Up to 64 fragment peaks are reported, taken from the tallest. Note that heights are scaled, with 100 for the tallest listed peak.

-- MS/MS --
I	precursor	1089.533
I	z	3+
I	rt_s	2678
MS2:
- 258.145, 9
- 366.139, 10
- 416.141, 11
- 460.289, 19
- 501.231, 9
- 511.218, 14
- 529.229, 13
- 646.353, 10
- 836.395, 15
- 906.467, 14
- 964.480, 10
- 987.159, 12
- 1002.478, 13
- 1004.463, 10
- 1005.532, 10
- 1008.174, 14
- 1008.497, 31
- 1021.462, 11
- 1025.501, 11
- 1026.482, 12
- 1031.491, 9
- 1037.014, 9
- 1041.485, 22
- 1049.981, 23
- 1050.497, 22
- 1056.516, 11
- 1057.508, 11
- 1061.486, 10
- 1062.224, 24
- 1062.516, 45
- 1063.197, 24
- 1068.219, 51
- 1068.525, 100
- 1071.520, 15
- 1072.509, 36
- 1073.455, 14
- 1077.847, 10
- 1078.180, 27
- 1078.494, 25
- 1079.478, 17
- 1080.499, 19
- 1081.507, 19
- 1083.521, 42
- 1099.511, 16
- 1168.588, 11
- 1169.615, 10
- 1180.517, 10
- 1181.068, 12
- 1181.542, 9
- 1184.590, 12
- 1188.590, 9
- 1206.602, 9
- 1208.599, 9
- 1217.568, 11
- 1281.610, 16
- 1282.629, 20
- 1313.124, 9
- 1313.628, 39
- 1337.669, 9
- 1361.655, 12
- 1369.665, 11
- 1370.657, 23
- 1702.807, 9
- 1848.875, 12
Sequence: EDGNILGHKLEYNYNSHNVYIM(+15.99)ADK(+57.02)QK
Posterior probability: 75%
Assignments:
460.289 → y(3)
646.353 → y(5)
906.467 → y(7)
1168.588 → y(9)
1282.629 → y(10)
1313.124 → y(21) 2+
416.141 → b(4)
529.229 → b(5)
836.395 → b(8)
964.480 → b(9)
1206.602 → b(11)
1369.665 → b(12)
1049.981 → b(18) 2+
1099.511 → b(19) 2+
1181.068 → b(20) 2+
258.145 → y(2)-NH3
1005.532 → y(8)-CH4SO
511.218 → b(5)-H2O
1188.590 → b(11)-H2O
1041.485 → b(18)-NH3 2+
501.231 → a(5)
1083.521 → precursor-H2O 3+

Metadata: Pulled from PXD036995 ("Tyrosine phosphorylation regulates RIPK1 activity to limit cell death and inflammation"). The biological source of the sample is Homo sapiens. Experimental condition: strain: HEK293T; material: cells; genotype: overexpression of Flag-tagged human RIPK1; treatment: anti-Flag pull-down of Flag-RIPK1; extract: anti-Flag immunoprecipitate, in-gel tryptic digest. The protease used was trypsin. Instrument and fragmentation method: Orbitrap Fusion, HCD.